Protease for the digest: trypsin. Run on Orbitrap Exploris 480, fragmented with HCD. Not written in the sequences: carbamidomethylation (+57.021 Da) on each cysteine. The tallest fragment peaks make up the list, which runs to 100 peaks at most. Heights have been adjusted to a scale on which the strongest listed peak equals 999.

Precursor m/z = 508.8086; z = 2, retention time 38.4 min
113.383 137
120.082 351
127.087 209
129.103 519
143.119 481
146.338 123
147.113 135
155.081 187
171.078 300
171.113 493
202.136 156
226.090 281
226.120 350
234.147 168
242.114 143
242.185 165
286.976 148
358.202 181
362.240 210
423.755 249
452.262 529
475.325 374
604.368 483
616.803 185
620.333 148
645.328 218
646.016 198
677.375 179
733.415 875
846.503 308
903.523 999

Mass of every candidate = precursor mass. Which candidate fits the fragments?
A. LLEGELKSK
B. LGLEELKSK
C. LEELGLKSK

Choice B (LGLEELKSK).

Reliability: firm
Identified fragments:
129.10: y1-18
143.12: a2
147.11: y1
171.11: b2
234.15: y2
242.19: internal LK
358.20: y6-18(2+)
362.24: y3
423.76: y7(2+)
452.26: y8(2+)
475.33: y4
604.37: y5
733.42: y6
846.50: y7
903.52: y8